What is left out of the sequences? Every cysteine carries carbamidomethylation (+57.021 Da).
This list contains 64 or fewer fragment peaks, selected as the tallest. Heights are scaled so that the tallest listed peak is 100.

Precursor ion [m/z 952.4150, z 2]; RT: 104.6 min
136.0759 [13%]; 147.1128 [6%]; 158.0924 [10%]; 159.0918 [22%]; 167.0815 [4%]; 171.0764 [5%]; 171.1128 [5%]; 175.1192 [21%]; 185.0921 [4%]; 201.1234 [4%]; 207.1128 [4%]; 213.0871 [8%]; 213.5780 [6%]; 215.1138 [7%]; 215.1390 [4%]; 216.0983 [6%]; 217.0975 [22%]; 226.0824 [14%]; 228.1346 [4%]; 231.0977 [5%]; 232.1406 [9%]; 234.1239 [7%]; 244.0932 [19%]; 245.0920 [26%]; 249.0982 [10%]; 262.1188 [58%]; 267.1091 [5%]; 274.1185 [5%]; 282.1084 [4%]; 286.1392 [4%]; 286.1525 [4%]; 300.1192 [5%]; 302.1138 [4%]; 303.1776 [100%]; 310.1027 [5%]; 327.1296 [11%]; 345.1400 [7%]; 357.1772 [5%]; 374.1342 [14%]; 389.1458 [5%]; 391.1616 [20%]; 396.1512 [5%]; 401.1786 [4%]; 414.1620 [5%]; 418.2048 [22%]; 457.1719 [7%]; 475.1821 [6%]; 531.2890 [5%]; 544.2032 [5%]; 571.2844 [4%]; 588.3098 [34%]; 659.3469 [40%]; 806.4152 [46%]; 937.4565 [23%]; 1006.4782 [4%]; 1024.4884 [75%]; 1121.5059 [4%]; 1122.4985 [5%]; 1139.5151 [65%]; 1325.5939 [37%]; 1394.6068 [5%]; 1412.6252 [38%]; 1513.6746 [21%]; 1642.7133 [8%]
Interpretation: FNETSWDSMFAGLDAGR
Probability correct: 99%
Could also be: none
PTMs: none
Share of listed intensity explained: 87%
Bonds covered: 15 of 16
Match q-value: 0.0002
Neutral mass: 1902.815 Da
What each peak is: y1 175.1192, y2 232.1406, y3 303.1776, y4 418.2048, y5 531.2890, y6 588.3098, y7 659.3469, y8 806.4152, y9 937.4565, y10 1024.4884, y11 1139.5151, y12 1325.5939, y13 1412.6252, y14 1513.6746, y15 1642.7133, b2 262.1188, b3 391.1616, y1-NH3 158.0924, y2-NH3 215.1138, y3-NH3 286.1525, y4-NH3 401.1786, y6-NH3 571.2844, y10-H2O 1006.4782, y11-H2O 1121.5059, y11-NH3 1122.4985, y13-H2O 1394.6068, b2-NH3 245.0920, b3-NH3 374.1342, b4-NH3 475.1821, a2 234.1239, internal GL 171.1128, internal ET-H2O 213.0871, internal NE-CO 216.0983, internal NE-H2O 226.0824, internal ET 231.0977, internal NE 244.0932, internal SW 274.1185, internal GLD 286.1392, internal WD 302.1138, internal NET-H2O 327.1296, internal NET 345.1400, internal AGLD 357.1772, internal SWD 389.1458, imm(W) 159.0918

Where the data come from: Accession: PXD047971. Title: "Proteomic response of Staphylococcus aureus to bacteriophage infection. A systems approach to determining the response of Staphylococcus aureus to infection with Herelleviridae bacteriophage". Organism: Staphylococcus aureus. Sample conditions: strain: SA191REV (sequence type 239); material: cells; medium: LB. Digest: trypsin. Instrument used: Q Exactive HF.